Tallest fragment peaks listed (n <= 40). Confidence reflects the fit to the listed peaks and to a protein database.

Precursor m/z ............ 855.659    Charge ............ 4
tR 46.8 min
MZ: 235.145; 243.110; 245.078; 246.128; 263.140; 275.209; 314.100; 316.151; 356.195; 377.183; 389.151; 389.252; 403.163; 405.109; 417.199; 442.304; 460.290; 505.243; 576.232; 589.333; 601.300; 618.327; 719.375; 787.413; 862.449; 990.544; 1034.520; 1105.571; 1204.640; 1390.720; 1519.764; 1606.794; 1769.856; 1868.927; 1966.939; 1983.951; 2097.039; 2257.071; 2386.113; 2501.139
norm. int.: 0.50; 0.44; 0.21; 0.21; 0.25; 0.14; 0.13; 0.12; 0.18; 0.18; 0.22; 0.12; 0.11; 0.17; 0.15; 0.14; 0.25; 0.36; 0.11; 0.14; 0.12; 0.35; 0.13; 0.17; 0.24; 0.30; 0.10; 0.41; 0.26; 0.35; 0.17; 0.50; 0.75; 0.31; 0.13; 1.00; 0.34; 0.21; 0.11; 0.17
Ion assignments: y16 (1983.951) | y14 (1769.856) | y13 (1606.794) | a2 (235.145) | internal NQ (243.110) | y9 (1105.571) | b4 (505.243) | y11 (1390.720) | b5 (618.327) | y17 (2097.039) | y15 (1868.927) | y8 (990.544) | y10 (1204.640) | b2 (263.140) | y4 (460.290) | y7 (862.449) | internal C[Carbamidomethyl]ID (389.151) | internal DE (245.078) | y18 (2257.071) | b3 (377.183) | internal NQI (356.195) | y12 (1519.764) | y20 (2501.139) | internal DEC[Carbamidomethyl] (405.109) | internal TSLD (417.199) | y2 (275.209) | y5 (589.333) | b6 (719.375) | y16-NH3 (1966.939) | internal SLD (316.151) | y3 (389.252) | b5-NH3 (601.300) | y19 (2386.113) | internal EC[Carbamidomethyl]I (403.163) | b9 (1034.520)
Candidate: YVNQITSLDEC[Carbamidomethyl]IDVYSEWVDKC[Carbamidomethyl]LEANKK
Posterior probability: 99%
Matched intensity: 93%; Bond coverage: 23 of 27; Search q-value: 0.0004; Source protein: Transcription elongation factor 1 homolog (PF3D7_0914600, Q8I306); Protein positions: 56-83; Species: Plasmodium falciparum

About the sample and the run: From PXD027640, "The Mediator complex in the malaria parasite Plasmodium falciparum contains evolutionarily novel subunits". The sample was prepared from Plasmodium falciparum 3D7. Co-immunoprecipitation of HA-tagged PfMed31 from P. falciparum 3D7 parasites; bound proteins analysed by LC-MS/MS on a Q Exactive. Experimental condition: strain: 3D7; genotype: PfMed31 HA-tagged; treatment: bait: PfMed31-HA. The peptides result from digestion with trypsin. MS used: Q Exactive.